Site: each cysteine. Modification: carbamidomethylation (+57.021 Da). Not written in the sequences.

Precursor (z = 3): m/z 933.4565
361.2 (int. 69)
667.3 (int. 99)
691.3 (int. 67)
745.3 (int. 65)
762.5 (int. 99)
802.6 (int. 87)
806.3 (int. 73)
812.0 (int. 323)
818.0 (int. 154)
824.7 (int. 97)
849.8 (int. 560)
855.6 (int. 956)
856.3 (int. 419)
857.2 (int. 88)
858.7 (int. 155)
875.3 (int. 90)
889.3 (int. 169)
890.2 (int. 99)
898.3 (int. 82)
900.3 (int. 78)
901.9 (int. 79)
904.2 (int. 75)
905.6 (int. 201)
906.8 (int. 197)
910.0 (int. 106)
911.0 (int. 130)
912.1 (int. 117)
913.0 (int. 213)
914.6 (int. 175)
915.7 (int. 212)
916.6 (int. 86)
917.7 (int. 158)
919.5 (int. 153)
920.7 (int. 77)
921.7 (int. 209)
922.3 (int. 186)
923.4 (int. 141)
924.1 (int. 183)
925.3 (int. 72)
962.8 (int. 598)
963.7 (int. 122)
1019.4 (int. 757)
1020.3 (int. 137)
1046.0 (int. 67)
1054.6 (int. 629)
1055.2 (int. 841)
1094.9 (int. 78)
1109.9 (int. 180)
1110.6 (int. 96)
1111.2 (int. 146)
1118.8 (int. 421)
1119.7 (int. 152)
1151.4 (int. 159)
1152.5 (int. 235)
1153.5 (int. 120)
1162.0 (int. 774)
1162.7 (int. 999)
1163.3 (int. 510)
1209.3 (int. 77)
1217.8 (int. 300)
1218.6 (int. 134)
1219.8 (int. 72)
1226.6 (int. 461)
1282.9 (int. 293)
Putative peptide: SFLQSQAIM[+15.9949]EDSILQSDKALTDGER (99%)
Modified residues: oxidation on M9
Calculated monoisotopic mass: 2797.3440 Da
Precursor mass error: +1.3 ppm
Share of listed intensity explained: 45%
Bond coverage: 11 of 24
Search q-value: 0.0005
Source protein: Guanylate-binding protein 3 (Gbp3, Q61107)
Position in protein: 456-480
Taxon: Mus musculus
Residues whose order the peaks leave open: S1-F2, Q4-S5, M9-E10, D11-I13, L14-S16, D17-A19, L20-D22, G23-R25
Peak assignments:
361.2 (int. 69) "y3"
667.3 (int. 99) "y12^2"
691.3 (int. 67) "b6"
745.3 (int. 65) "b7-17"
762.5 (int. 99) "b7"
802.6 (int. 87) "?"
806.3 (int. 73) "?"
812.0 (int. 323) "?"
818.0 (int. 154) "y22^3"
824.7 (int. 97) "y15^2"
849.8 (int. 560) "?"
855.6 (int. 956) "y23^3"
856.3 (int. 419) "?"
857.2 (int. 88) "?"
858.7 (int. 155) "?"
875.3 (int. 90) "b8"
889.3 (int. 169) "?"
890.2 (int. 99) "?"
898.3 (int. 82) "b16^2"
900.3 (int. 78) "?"
901.9 (int. 79) "?"
904.2 (int. 75) "?"
905.6 (int. 201) "?"
906.8 (int. 197) "?"
910.0 (int. 106) "?"
911.0 (int. 130) "?"
912.1 (int. 117) "?"
913.0 (int. 213) "?"
914.6 (int. 175) "?"
915.7 (int. 212) "?"
916.6 (int. 86) "?"
917.7 (int. 158) "?"
919.5 (int. 153) "?"
920.7 (int. 77) "?"
921.7 (int. 209) "?"
922.3 (int. 186) "?"
923.4 (int. 141) "?"
924.1 (int. 183) "?"
925.3 (int. 72) "?"
962.8 (int. 598) "y17^2"
963.7 (int. 122) "?"
1019.4 (int. 757) "y18^2 or b18^2"
1020.3 (int. 137) "?"
1046.0 (int. 67) "?"
1054.6 (int. 629) "y19^2"
1055.2 (int. 841) "b19^2"
1094.9 (int. 78) "?"
1109.9 (int. 180) "?"
1110.6 (int. 96) "?"
1111.2 (int. 146) "?"
1118.8 (int. 421) "y20^2"
1119.7 (int. 152) "?"
1151.4 (int. 159) "b10"
1152.5 (int. 235) "?"
1153.5 (int. 120) "?"
1162.0 (int. 774) "y21^2 or b21^2"
1162.7 (int. 999) "?"
1163.3 (int. 510) "?"
1209.3 (int. 77) "?"
1217.8 (int. 300) "?"
1218.6 (int. 134) "?"
1219.8 (int. 72) "?"
1226.6 (int. 461) "y22^2"
1282.9 (int. 293) "y23^2"

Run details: organism=Mus musculus. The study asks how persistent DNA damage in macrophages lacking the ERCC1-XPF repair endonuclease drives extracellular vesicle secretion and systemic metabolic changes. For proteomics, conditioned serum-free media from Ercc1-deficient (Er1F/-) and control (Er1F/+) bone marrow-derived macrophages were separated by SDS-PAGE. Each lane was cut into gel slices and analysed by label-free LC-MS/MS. Conditions of this sample: run type: fraction series; material: bone marrow-derived macrophage conditioned medium; medium: serum-free medium; time: 24 hours culture; extract: SDS-PAGE gel slices, in-gel trypsin digest. The protein sample was treated with trypsin for digestion. Instrument: LTQ Orbitrap. Fragment m/z values are accurate only to about 0.5.